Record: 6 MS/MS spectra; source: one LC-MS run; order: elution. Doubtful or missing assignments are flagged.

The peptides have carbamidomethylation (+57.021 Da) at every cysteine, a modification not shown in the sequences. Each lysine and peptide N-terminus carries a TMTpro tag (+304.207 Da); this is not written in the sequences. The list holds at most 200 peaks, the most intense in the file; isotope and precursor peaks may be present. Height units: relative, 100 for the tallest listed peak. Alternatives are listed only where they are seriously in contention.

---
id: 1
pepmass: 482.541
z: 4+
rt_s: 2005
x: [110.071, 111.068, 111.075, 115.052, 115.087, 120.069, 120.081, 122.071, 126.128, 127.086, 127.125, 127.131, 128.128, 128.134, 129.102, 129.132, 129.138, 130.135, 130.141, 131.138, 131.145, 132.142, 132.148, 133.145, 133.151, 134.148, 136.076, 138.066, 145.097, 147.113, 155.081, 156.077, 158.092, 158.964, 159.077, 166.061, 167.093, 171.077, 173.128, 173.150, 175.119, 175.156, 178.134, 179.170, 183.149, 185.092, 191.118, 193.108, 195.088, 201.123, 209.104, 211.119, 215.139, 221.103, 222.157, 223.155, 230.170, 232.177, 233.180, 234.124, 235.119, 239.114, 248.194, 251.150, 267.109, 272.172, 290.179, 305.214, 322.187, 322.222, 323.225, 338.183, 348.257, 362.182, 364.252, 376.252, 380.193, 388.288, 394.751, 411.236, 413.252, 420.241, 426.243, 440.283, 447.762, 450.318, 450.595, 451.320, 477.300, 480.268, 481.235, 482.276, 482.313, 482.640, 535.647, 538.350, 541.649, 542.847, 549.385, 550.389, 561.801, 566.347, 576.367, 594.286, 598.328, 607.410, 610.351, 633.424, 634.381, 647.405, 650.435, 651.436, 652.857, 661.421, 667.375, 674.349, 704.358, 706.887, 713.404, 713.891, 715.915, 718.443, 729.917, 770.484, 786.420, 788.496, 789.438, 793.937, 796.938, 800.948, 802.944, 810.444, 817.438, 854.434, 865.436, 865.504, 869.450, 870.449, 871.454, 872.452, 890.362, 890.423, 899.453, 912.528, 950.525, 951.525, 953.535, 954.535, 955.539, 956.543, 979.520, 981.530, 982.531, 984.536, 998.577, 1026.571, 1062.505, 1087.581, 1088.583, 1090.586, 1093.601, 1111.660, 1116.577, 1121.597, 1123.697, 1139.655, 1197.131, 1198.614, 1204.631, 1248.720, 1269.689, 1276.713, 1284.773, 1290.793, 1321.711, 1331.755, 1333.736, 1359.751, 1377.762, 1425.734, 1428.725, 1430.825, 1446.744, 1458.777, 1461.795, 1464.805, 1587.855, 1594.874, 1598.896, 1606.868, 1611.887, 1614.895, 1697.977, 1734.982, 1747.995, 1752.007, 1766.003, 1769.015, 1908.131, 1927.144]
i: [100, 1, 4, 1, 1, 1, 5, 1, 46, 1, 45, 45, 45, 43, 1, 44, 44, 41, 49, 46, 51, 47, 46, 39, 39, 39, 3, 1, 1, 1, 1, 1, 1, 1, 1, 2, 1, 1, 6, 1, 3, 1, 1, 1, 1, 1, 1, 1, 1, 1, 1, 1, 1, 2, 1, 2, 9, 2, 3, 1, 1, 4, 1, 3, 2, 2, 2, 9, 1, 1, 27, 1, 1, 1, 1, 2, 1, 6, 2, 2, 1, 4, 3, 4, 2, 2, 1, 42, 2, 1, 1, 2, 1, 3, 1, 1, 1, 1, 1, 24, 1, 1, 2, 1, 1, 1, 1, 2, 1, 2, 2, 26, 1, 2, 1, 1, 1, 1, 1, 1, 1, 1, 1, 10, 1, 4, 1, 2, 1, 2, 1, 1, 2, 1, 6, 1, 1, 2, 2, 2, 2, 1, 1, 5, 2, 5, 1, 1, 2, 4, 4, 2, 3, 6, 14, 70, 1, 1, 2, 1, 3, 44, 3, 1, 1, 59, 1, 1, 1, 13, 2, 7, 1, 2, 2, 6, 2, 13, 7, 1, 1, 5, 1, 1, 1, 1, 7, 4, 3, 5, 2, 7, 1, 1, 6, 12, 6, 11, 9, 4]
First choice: unassigned
Neutral mass: 1926.135 Da

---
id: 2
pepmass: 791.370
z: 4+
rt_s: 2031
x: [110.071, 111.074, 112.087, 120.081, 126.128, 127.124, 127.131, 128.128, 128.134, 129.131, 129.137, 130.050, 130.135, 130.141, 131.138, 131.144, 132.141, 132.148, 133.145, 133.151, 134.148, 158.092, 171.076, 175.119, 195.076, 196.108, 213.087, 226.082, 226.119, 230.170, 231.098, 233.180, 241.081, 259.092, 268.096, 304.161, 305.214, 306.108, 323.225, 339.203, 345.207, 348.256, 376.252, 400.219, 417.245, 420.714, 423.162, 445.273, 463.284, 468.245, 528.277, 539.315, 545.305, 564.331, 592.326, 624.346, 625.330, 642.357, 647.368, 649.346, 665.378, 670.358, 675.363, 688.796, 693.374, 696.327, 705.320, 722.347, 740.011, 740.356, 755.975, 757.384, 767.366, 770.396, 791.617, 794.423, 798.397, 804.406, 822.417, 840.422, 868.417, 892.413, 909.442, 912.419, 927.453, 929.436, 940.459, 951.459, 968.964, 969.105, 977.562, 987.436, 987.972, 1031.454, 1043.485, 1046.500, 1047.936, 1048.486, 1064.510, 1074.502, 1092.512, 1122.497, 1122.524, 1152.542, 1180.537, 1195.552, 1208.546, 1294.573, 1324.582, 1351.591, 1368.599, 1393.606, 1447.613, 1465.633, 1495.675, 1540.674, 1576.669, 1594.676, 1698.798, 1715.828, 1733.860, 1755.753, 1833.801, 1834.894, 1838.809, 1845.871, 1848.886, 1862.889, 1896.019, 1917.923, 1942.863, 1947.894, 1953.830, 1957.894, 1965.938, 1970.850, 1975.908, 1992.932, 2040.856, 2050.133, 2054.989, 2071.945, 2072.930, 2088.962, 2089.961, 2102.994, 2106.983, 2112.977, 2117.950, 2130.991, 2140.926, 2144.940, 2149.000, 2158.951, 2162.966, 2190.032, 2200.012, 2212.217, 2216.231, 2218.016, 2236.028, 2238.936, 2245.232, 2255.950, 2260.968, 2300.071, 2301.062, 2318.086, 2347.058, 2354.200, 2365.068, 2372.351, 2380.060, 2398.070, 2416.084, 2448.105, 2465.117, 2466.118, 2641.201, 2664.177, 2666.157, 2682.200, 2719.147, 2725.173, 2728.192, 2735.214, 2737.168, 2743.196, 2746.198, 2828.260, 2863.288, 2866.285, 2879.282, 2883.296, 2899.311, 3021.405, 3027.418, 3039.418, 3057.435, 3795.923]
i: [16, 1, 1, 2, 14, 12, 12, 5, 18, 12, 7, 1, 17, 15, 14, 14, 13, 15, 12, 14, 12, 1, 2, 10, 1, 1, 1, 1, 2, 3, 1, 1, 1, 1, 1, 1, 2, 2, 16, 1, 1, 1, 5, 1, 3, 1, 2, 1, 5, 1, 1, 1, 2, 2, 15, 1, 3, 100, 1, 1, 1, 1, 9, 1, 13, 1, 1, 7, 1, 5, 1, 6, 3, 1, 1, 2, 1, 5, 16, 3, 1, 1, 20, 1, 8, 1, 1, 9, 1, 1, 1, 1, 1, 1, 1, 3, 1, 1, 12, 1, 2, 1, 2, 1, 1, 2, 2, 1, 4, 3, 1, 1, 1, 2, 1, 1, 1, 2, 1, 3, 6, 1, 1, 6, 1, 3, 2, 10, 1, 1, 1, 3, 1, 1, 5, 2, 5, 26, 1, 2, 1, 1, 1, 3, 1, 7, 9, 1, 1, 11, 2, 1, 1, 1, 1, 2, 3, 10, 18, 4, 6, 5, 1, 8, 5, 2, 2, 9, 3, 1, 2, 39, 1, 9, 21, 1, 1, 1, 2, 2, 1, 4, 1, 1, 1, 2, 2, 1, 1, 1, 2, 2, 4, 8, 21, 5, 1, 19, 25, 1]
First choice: unknown
Neutral mass: 3161.451 Da

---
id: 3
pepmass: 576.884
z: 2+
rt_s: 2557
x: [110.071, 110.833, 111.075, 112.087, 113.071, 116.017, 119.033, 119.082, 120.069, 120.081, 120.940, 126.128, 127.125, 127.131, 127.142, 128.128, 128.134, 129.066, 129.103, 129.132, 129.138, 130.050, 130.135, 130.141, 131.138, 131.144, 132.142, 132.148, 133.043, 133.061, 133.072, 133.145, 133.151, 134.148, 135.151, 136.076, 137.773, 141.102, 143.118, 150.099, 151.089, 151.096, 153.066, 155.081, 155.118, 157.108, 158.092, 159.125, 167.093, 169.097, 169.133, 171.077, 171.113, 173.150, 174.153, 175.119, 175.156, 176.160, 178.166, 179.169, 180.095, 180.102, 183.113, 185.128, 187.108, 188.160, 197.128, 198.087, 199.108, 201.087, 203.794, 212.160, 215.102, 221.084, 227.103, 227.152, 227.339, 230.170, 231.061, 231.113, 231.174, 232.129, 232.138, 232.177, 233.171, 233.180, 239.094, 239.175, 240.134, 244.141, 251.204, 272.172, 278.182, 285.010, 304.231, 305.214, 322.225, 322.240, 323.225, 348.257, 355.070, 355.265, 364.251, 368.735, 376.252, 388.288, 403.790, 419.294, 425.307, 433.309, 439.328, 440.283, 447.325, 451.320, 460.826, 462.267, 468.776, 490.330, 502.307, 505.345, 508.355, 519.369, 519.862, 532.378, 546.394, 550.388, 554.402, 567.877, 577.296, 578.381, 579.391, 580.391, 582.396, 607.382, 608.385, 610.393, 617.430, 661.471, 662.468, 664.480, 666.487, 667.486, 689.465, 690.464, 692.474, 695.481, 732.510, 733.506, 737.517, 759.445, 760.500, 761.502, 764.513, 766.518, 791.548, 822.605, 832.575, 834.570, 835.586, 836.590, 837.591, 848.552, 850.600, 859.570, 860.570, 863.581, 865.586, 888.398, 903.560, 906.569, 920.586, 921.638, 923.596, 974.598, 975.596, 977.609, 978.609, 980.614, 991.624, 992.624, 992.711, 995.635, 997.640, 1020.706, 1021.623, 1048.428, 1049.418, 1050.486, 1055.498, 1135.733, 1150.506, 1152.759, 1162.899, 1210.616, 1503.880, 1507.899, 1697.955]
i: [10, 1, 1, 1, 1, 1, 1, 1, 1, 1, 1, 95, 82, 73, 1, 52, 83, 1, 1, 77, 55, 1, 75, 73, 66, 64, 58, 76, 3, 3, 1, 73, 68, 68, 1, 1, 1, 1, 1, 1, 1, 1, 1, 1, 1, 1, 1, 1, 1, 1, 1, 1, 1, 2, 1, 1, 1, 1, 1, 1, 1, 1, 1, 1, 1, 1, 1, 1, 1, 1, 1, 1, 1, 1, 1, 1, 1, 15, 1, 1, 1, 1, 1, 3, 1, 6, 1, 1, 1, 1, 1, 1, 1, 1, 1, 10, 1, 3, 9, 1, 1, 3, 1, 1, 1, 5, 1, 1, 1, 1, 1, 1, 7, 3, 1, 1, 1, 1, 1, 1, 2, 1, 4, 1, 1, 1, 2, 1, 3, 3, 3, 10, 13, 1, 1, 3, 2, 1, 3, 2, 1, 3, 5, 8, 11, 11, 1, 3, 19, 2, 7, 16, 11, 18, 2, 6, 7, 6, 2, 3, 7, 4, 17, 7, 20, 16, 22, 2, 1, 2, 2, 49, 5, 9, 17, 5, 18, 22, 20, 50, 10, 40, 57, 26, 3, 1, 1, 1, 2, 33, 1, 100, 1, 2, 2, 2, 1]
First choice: no confident match
Neutral mass: 1151.753 Da

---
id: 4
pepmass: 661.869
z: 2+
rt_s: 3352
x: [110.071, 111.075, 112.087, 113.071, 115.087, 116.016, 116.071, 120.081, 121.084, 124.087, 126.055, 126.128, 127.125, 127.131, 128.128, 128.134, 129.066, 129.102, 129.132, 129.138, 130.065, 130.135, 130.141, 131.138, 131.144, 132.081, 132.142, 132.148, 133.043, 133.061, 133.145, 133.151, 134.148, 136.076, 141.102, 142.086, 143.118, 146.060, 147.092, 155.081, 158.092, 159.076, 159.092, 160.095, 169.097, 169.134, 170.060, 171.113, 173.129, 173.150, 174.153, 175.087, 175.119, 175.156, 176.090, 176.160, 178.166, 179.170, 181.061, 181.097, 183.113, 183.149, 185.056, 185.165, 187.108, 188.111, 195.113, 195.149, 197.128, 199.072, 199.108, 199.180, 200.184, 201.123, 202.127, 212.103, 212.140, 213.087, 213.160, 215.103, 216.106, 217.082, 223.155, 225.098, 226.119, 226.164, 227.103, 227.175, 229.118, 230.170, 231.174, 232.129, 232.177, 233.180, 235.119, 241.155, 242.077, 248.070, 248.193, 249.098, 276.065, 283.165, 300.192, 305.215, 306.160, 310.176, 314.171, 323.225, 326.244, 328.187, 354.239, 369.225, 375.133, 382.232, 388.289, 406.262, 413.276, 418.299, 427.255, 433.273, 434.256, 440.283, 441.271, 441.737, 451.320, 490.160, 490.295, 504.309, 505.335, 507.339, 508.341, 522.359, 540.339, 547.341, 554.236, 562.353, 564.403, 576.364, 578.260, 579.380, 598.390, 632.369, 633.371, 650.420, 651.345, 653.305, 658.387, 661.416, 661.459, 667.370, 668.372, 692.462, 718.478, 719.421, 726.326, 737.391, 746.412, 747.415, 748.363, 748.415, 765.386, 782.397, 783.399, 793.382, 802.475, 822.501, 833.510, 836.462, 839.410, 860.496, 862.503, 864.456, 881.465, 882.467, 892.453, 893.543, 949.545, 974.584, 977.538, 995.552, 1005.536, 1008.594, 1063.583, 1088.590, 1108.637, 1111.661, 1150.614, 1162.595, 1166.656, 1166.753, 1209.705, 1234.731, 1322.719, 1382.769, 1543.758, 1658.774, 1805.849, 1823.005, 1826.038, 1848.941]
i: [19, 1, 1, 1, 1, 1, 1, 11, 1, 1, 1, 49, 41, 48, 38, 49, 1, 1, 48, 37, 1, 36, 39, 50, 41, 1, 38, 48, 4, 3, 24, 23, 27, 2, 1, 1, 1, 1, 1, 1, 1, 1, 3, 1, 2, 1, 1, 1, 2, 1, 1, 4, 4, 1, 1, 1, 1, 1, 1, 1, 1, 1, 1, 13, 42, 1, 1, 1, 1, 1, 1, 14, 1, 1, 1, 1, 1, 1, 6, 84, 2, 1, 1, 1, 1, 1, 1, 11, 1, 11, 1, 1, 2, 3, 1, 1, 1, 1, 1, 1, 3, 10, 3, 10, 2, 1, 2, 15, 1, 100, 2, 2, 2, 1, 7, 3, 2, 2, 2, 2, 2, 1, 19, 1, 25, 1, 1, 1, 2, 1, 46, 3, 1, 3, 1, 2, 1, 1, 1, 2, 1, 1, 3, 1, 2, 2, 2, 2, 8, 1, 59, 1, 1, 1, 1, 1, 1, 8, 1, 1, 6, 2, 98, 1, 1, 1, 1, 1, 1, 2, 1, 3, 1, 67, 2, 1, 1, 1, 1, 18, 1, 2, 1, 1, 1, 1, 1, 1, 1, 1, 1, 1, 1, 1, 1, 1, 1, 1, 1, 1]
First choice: unknown
Neutral mass: 1321.723 Da

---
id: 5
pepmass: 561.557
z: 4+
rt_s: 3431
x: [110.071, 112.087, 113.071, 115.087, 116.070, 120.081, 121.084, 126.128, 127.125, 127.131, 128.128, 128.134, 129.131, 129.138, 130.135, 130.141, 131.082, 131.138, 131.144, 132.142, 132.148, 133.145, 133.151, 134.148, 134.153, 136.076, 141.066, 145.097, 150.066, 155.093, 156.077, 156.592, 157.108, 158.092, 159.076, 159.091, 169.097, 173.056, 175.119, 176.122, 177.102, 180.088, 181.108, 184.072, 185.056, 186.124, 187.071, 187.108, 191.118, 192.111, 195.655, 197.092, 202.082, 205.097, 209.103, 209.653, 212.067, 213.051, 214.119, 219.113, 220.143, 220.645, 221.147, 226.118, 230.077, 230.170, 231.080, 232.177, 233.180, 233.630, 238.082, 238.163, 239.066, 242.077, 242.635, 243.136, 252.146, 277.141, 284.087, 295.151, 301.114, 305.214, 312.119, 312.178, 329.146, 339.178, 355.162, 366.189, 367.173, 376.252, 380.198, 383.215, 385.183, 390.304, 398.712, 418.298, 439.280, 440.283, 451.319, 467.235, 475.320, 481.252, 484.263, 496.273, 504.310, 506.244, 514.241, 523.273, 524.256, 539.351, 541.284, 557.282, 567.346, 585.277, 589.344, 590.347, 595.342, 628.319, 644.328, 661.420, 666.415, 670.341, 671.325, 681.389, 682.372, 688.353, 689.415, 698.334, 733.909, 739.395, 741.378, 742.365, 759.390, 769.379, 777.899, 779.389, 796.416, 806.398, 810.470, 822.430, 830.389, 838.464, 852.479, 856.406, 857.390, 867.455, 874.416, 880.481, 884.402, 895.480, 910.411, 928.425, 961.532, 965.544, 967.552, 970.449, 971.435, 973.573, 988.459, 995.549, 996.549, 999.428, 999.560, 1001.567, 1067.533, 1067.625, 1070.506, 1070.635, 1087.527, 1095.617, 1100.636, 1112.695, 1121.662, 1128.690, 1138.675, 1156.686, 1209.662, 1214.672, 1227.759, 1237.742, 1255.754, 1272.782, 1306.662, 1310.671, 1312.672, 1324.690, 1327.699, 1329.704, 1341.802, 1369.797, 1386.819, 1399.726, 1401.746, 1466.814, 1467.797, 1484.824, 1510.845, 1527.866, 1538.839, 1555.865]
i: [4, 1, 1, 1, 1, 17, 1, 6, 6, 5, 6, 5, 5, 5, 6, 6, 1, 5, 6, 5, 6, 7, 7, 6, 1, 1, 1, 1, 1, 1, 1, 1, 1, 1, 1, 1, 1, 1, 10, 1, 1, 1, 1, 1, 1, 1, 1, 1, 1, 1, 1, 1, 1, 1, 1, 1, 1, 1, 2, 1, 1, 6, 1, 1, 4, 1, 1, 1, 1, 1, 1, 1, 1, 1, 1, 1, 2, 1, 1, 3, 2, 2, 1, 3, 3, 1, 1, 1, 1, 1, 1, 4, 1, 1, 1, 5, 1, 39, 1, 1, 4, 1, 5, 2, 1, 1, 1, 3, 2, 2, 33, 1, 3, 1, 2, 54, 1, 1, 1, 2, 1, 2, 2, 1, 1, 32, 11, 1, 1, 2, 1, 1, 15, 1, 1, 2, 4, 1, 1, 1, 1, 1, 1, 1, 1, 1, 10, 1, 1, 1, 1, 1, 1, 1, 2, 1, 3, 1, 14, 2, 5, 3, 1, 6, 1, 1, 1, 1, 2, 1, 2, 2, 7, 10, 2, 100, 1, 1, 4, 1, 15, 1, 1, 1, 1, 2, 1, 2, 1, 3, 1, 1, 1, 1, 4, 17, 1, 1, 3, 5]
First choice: VRELESDLITERDAHR [leaning, 70%]; else other [doubtful, 30%]
Neutral mass: 2242.199 Da
Peak identities: b3 (689.415), y1 (175.119), reporter ion (133.145), reporter ion (133.151), b6-NH3 (1001.567), reporter ion (131.144), reporter ion (134.148), reporter ion (127.125), reporter ion (126.128), reporter ion (128.128), reporter ion (130.135), reporter ion (132.148), reporter ion (130.141), reporter ion (128.134), reporter ion (127.131), reporter ion (129.138), reporter ion (131.138), reporter ion (129.131), reporter ion (132.142), y3 (383.215), immonium H (110.071), y2-NH3 (295.151), y2 (312.178), intact tag (305.214), a3 (661.420), y1-NH3 (158.092), y3-NH3 (366.189), y13++ (777.899), y13-NH3++ (769.379), y1 13C (176.122), immonium R-NH3 (112.087), y3++ (192.111), y11 (1312.672), y2++ (156.592), y1-H2O (157.108), reporter ion (134.153)

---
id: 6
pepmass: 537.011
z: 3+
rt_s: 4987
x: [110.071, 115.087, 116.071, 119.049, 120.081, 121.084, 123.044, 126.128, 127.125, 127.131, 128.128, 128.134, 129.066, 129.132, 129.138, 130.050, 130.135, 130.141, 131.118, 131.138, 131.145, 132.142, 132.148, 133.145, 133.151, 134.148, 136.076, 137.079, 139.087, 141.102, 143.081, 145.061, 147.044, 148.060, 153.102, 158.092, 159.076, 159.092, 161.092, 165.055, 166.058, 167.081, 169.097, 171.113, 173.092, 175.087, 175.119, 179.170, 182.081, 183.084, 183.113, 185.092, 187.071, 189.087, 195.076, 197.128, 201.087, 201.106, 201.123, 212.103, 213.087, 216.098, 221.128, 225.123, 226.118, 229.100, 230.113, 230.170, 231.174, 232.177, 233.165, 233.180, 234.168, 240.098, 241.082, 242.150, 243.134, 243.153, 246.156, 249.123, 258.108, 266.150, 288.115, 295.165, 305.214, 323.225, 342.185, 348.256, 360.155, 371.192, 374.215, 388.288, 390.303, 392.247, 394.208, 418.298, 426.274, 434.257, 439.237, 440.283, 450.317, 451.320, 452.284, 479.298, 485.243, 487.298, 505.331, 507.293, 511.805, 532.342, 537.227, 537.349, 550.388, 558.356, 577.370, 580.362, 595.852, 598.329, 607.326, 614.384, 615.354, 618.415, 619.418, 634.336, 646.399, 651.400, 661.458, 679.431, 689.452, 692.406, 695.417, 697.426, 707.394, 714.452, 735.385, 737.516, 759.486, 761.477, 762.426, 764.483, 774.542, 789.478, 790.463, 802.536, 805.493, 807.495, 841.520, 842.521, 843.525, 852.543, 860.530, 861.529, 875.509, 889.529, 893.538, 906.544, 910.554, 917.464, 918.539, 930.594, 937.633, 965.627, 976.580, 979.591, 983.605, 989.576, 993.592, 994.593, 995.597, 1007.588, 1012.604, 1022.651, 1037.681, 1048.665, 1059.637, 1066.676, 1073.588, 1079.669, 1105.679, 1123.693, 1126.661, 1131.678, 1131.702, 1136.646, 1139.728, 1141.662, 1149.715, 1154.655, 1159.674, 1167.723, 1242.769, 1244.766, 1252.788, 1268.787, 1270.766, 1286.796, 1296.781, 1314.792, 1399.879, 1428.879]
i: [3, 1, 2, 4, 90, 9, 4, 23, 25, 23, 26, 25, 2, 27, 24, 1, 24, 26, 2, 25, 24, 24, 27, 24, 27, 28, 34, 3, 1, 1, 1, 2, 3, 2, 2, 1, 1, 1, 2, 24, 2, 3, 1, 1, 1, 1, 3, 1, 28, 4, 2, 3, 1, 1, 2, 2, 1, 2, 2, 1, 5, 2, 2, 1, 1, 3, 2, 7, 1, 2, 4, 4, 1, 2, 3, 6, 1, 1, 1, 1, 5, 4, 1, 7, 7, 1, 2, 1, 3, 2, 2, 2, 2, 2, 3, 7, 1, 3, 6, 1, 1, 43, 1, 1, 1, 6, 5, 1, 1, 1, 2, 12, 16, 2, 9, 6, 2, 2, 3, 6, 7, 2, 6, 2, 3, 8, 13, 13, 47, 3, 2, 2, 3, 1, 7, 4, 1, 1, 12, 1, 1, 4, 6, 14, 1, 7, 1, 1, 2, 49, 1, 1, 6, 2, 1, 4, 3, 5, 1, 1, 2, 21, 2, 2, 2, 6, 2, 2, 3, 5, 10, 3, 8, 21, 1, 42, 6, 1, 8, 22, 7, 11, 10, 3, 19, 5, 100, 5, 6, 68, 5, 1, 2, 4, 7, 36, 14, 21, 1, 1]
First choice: LTGILQEVK [fairly confident, 90%]
Share of listed intensity explained: 36%
Cleavages seen: 6 of 8
Protein match: Kinesin-like protein KIF1C (Kif1c, O35787)
Protein positions: 836-844
Taxon: Rattus norvegicus
Neutral mass: 1608.011 Da
Peak identities: b4 (689.452), y1 (451.320), reporter ion (134.148), reporter ion (129.132), reporter ion (132.148), reporter ion (133.151), reporter ion (130.141), reporter ion (128.128), reporter ion (128.134), reporter ion (127.125), reporter ion (131.138), reporter ion (129.138), reporter ion (132.142), reporter ion (131.145), reporter ion (133.145), reporter ion (130.135), reporter ion (126.128), reporter ion (127.131), y2 (550.388), b5 (802.536), a4 (661.458), y3 (679.431), b1 (418.298), y4 (807.495), intact tag (305.214), y4-NH3 (790.463), y4-H2O (789.478), b3-H2O (558.356), a1 (390.303), b6 (930.594), a5 (774.542), b7 (1059.637)

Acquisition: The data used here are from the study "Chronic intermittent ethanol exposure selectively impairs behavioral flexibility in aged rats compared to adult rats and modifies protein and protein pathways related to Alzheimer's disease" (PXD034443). Sample from Rattus norvegicus. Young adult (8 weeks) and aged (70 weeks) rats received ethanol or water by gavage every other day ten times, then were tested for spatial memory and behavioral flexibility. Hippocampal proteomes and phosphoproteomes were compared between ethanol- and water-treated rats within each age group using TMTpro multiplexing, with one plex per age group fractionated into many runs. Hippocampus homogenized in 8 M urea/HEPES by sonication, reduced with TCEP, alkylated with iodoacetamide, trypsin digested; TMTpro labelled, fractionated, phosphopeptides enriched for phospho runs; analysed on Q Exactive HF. Conditions of this sample: material: hippocampus; time: young adult (8 weeks old at start); tmt mix: ethanol gavage and water gavage rats; fraction: 14. The peptides result from digestion with trypsin. Acquisition instrument: Q Exactive HF.